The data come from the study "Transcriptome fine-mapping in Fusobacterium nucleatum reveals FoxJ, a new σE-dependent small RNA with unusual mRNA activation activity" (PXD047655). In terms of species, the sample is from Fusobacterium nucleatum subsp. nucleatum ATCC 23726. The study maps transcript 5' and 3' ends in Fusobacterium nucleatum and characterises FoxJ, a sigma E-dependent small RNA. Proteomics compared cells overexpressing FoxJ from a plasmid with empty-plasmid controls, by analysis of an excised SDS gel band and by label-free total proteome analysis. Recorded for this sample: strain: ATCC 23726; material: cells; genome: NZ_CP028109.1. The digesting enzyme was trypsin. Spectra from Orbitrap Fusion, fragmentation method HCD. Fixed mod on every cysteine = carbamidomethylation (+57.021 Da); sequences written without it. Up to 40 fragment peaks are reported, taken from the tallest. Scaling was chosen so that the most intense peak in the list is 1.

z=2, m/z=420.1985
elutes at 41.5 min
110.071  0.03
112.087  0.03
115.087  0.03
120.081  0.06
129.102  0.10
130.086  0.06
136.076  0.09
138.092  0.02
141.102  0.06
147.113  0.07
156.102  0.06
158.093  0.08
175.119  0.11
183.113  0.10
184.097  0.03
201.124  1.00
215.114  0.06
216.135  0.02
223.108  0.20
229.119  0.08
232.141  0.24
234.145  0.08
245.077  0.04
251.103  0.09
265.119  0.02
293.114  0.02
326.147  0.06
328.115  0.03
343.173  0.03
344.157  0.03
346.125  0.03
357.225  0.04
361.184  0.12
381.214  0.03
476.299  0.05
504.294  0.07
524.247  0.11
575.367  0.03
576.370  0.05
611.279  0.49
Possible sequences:
1) DLSYEGR (prob. 0.99)
Mods: none | Calculated mass: 838.3821 Da | Error: +0.4 ppm | Bond coverage: 5 of 6 | Species: Fusobacterium nucleatum | Precursor neutral mass: 838.382 Da | Order not fixed by the main ion series: D1-L2
Annotation:
201.124 a2
611.279 y5
232.141 y2
223.108 internal-SY-CO
361.184 y3
524.247 y4
175.119 y1
251.103 internal-SY
136.076 imm Y
158.093 y1-NH3
229.119 b2
215.114 y2-NH3
344.157 y3-NH3
112.087 imm R-NH3
343.173 y3-H2O
293.114 internal-YE
265.119 internal-YE-CO